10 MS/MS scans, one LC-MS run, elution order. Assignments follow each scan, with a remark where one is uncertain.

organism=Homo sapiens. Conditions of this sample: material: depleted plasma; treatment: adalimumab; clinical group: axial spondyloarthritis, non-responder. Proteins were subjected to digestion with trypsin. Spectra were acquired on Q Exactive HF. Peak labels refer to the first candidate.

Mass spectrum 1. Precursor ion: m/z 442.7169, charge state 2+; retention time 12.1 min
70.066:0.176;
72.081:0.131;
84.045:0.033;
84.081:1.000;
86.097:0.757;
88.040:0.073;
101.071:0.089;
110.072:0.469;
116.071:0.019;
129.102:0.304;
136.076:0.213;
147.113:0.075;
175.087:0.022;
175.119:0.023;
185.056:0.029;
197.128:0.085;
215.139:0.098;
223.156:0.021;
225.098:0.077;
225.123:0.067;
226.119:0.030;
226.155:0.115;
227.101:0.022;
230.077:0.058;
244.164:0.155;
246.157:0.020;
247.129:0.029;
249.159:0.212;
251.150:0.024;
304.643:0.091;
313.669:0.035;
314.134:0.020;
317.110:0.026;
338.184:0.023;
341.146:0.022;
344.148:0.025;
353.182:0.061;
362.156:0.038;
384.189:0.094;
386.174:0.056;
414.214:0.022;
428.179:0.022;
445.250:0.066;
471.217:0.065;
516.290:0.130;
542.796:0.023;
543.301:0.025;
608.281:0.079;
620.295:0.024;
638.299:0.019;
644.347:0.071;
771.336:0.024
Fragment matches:
- imm. L/I, 86.097
- imm. D, 88.040
- imm. H, 110.072
- imm. Y, 136.076
- y2, 247.129
- a2, 249.159
- y5++, 304.643
- SHI internal, 338.184
- HSH-H2O internal, 344.148
- HSH internal, 362.156
- y3, 384.189
- y6++, 386.174
- b3, 414.214
- y4, 471.217
- y5, 608.281
- b5-H2O, 620.295
- b5, 638.299
- y6, 771.336
First choice: IYHSHID
Est. probability: 65%

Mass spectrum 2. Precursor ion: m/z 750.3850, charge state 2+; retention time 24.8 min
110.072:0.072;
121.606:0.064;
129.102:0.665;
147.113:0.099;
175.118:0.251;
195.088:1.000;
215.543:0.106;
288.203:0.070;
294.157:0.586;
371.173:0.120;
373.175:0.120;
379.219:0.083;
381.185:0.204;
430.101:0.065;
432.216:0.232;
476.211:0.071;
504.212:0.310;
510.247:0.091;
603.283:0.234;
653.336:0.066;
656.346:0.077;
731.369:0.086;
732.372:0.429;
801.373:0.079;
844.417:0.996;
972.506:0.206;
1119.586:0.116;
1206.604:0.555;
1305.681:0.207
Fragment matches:
- imm. H, 110.072
- y1, 175.118
- b2, 195.088
- b3, 294.157
- b4, 381.185
- y3, 432.216
- b5-H2O, 510.247
- y11++, 653.336
- b6, 656.346
- y7, 844.417
- y8, 972.506
- y9, 1119.586
- y10, 1206.604
- y11, 1305.681
First choice: GHVSFKPSLDQQ(deam)R
Est. probability: 50%
Alternatives: GHVSFKPSLDQ(deam)QR (45%)
The doubt is over which residue is modified.
Organism: Homo sapiens

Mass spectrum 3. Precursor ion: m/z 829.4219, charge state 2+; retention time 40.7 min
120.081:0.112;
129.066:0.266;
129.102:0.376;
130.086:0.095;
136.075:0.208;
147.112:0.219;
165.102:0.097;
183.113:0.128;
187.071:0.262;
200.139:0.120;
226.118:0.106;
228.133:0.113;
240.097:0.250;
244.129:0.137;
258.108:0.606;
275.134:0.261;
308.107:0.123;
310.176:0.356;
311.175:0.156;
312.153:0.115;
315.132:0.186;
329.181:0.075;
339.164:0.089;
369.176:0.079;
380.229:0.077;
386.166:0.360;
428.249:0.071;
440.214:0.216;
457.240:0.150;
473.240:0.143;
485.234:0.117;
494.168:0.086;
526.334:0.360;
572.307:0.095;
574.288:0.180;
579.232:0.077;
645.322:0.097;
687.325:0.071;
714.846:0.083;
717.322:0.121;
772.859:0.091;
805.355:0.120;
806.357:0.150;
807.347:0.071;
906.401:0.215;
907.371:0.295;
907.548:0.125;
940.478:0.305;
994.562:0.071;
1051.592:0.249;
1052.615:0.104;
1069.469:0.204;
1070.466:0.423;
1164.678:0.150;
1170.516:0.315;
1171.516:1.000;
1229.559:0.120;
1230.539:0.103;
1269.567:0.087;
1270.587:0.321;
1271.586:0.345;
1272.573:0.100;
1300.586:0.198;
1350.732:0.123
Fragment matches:
- imm. F, 120.081
- y1-H2O, 129.102
- y1-NH3, 130.086
- y1, 147.112
- b2, 308.107
- b4, 494.168
- y5, 526.334
- y9, 907.548
- y10, 994.562
- y11, 1051.592
- y12, 1164.678
- b12, 1229.559
- y14, 1350.732
First choice: FC(cam)GQ(deam)LGSPLGNPPGKK
Est. probability: 98%
Matched intensity: 18% | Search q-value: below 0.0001 | Organism: Homo sapiens

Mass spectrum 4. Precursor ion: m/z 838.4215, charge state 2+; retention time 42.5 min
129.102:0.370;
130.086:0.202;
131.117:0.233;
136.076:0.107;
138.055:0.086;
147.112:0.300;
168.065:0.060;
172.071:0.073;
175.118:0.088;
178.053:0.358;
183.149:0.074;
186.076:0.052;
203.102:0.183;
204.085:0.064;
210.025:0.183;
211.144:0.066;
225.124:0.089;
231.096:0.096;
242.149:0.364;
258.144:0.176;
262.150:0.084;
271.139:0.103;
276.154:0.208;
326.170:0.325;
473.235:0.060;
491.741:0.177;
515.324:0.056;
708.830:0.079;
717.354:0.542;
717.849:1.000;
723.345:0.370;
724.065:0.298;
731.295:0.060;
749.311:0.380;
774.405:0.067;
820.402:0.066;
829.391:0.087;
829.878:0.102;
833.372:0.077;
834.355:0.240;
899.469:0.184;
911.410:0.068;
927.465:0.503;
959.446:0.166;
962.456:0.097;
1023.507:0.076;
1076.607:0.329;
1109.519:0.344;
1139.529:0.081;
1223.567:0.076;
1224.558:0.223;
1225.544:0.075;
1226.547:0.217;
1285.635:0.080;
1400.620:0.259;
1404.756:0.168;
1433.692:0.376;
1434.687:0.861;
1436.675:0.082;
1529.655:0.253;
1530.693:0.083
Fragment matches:
- y1, 175.118
- b2-NH3, 225.124
- b2, 242.149
- y2, 262.150
- PLD internal, 326.170
- PLDF internal, 473.235
- y12-H2O++, 708.830
- y12++, 717.849
- y7, 834.355
- y8, 962.456
- y9, 1109.519
- y10, 1224.558
- b11, 1285.635
- y12, 1434.687
First choice: LQPLDFKENAEQ(deam)SR
Est. probability: 95%
Matched intensity: 32% | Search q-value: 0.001 | Organism: Homo sapiens

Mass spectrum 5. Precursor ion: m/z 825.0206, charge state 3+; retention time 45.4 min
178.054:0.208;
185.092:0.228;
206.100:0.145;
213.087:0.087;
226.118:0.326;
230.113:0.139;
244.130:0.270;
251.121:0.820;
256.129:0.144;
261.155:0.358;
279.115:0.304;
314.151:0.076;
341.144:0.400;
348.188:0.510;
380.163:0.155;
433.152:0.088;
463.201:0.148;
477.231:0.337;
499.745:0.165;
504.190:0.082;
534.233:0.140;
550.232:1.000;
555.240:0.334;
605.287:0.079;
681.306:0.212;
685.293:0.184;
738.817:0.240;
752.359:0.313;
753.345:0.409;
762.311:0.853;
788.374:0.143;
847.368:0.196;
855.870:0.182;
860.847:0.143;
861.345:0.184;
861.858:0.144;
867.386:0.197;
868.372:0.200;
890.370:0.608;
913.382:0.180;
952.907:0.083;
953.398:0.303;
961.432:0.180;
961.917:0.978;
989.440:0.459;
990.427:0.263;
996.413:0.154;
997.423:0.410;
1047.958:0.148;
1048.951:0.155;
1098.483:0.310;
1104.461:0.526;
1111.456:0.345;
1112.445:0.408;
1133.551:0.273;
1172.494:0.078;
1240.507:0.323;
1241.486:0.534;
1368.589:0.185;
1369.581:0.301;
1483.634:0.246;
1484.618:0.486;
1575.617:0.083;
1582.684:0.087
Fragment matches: none made
First choice: unknown

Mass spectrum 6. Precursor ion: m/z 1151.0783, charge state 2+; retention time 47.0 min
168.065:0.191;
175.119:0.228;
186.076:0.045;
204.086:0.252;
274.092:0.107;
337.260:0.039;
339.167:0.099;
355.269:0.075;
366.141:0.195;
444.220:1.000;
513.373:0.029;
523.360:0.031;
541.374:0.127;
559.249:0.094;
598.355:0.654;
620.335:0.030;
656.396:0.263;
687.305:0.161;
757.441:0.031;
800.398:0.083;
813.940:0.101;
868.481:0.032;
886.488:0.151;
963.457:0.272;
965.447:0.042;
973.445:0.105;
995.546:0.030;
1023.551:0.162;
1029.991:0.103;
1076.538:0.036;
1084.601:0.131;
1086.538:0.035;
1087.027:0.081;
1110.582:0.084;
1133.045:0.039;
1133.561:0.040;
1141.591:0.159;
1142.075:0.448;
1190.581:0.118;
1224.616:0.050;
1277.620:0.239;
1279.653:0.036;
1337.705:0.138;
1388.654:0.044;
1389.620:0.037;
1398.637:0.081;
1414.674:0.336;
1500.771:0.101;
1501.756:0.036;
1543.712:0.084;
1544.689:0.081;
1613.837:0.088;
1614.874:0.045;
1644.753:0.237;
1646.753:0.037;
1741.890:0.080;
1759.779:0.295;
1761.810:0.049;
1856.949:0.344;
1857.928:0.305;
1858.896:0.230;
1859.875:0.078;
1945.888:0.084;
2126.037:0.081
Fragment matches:
- y1, 175.119
- b3-H2O, 337.260
- b3, 355.269
- y4, 444.220
- a5, 513.373
- b5-H2O, 523.360
- b5, 541.374
- y5, 559.249
- b6, 656.396
- y6, 687.305
- b7, 757.441
- y7, 800.398
- b8-H2O, 868.481
- b8, 886.488
- y8, 963.457
- y17++, 973.445
- a9, 995.546
- b9, 1023.551
- y18++, 1029.991
- y9, 1076.538
- y19++, 1086.538
- b10, 1110.582
- prec-H2O++, 1141.591
- prec-NH3++, 1142.075
- y10, 1190.581
- b11, 1224.616
- y11, 1277.620
- b12, 1337.705
- y12, 1414.674
- b13, 1500.771
- y13, 1543.712
- b14, 1613.837
- y14, 1644.753
- b15, 1741.890
- y15, 1759.779
- b16, 1856.949
- y17, 1945.888
- b19, 2126.037
First choice: KLISVDTEHSNIYLQN(deam)GPDR at M+1
Est. probability: 90%
Matched intensity: 66% | Organism: Homo sapiens

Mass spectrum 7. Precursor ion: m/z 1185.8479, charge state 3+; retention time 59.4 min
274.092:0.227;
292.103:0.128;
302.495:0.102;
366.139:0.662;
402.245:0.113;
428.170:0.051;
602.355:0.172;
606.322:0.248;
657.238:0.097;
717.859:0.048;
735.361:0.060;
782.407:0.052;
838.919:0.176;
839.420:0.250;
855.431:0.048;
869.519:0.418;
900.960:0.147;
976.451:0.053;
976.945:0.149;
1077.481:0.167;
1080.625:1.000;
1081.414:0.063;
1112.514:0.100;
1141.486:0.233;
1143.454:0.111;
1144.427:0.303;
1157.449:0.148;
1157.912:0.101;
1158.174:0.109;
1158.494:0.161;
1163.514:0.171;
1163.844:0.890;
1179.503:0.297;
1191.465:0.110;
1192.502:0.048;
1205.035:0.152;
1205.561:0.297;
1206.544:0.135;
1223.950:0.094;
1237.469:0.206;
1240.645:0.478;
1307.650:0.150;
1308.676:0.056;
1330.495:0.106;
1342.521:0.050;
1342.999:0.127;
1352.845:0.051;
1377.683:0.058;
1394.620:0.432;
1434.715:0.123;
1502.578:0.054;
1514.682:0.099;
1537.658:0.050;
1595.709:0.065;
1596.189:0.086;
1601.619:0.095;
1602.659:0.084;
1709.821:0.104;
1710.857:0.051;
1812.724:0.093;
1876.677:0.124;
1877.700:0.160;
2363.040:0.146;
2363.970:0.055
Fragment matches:
- y4, 402.245
- b3-NH3, 428.170
- y6, 602.355
- y14++, 717.859
- y17++, 839.420
- y9, 869.519
- y19++, 976.945
- y11, 1080.625
- y22++, 1112.514
- prec-H2O+++, 1179.503
- y24++, 1205.561
- y12, 1240.645
- y13, 1377.683
- y14, 1434.715
- b14, 1602.659
- b16, 1877.700
First choice: QC(cam)RPNGMWDGETAVC(cam)DN(deam)GAGHC(cam)PNPGISLGAVR at M+1
Est. probability: 45%
Alternatives: QC(cam)RPN(deam)GMWDGETAVC(cam)DN(deam)GAGHC(cam)PNPGISLGAVR (30%); Q(deam)C(cam)RPNGMWDGETAVC(cam)DN(deam)GAGHC(cam)PNPGISLGAVR (10%)
Organism: Homo sapiens

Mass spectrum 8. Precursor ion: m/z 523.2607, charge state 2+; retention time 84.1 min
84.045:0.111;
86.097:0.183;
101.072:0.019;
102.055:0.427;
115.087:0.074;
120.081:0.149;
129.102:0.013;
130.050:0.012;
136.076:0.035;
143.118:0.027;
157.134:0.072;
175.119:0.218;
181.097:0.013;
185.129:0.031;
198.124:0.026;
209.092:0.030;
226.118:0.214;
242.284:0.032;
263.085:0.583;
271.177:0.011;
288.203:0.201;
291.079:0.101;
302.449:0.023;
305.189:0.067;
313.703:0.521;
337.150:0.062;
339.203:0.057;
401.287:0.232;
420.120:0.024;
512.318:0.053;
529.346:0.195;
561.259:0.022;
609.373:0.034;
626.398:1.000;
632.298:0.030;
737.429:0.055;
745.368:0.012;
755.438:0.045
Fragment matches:
- imm. E-H2O, 84.045
- imm. L/I, 86.097
- imm. Q, 101.072
- imm. E, 102.055
- imm. F, 120.081
- y1, 175.119
- PQ-CO internal, 198.124
- PQ internal, 226.118
- a2, 263.085
- y2-NH3, 271.177
- y2, 288.203
- b2, 291.079
- y5-NH3++, 305.189
- y5++, 313.703
- PQL internal, 339.203
- y3, 401.287
- b3, 420.120
- y4-NH3, 512.318
- y4, 529.346
- y5-NH3, 609.373
- y5, 626.398
- y6-H2O, 737.429
- y6, 755.438
First choice: C(pyrocam)FEPQLLR
Est. probability: 75%

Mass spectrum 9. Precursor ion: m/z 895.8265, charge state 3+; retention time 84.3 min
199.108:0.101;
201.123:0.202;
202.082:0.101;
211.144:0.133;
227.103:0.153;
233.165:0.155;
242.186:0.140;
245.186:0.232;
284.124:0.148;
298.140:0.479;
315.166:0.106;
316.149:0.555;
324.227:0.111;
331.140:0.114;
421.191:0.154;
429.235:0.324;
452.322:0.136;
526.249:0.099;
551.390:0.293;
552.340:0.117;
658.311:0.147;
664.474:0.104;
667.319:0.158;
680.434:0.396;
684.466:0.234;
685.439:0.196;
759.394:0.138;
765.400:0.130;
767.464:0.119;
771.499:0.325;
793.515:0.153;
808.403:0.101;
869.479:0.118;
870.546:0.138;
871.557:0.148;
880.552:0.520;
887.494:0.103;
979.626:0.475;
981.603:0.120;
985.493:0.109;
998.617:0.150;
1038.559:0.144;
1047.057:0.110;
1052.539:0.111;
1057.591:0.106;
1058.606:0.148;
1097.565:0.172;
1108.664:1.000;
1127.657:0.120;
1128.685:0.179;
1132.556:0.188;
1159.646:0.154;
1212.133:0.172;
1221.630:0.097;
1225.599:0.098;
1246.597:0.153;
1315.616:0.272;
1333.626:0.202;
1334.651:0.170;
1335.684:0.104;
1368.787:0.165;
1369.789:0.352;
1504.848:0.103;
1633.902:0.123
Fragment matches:
- y2, 245.186
- PEG internal, 284.124
- b3-H2O, 298.140
- NSL internal, 315.166
- b3, 316.149
- PLL internal, 324.227
- b4, 429.235
- IKPL internal, 452.322
- PEGLE internal, 526.249
- PLLVE internal, 552.340
- b7, 767.464
- b8, 880.552
- b9, 979.626
- b19-NH3++, 1038.559
- b19++, 1047.057
- b10, 1108.664
- b22-H2O++, 1212.133
- b14, 1504.848
- b15, 1633.902
First choice: DTVIKPLLVEPEGLEKETTFNSLL
Est. probability: 90%
Matched intensity: 41% | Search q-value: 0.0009 | Organism: Homo sapiens

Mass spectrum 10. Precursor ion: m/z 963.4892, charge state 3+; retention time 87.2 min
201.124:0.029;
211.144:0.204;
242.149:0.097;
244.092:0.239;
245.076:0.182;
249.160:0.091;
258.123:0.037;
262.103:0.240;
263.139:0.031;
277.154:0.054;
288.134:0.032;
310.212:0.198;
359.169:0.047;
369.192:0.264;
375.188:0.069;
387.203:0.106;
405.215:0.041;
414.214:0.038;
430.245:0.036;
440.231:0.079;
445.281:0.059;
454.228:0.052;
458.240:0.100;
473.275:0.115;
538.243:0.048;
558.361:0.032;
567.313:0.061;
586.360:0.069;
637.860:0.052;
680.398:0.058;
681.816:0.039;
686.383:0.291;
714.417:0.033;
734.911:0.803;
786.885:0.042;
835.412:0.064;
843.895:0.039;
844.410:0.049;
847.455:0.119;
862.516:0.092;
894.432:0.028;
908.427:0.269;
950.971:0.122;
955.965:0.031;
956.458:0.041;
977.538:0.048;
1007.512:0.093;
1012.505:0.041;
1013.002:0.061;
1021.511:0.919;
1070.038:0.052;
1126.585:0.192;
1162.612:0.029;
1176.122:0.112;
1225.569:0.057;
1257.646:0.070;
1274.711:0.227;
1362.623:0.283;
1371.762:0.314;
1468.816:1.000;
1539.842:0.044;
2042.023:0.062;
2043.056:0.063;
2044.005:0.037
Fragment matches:
- y2-H2O, 244.092
- y2-NH3, 245.076
- y2, 262.103
- PLV internal, 310.212
- y3, 375.188
- YIQ internal, 405.215
- PLNE internal, 454.228
- PLVY internal, 473.275
- PLNEL internal, 567.313
- PLVYI internal, 586.360
- PLNELI internal, 680.398
- b11++, 681.816
- PLVYIQ internal, 714.417
- b13++, 786.885
- b7, 835.412
- y7, 847.455
- b15++, 908.427
- b16-H2O++, 955.965
- b16-NH3++, 956.458
- b17-H2O++, 1012.505
- b17-NH3++, 1013.002
- b17++, 1021.511
- b18++, 1070.038
- b19++, 1126.585
- b20++, 1176.122
- b10, 1225.569
- b21++, 1257.646
- b11, 1362.623
- b17, 2042.023
First choice: FRVVSMDENFHPLNELIPLVYIQD
Est. probability: 99%
Matched intensity: 45% | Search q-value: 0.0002 | Organism: Homo sapiens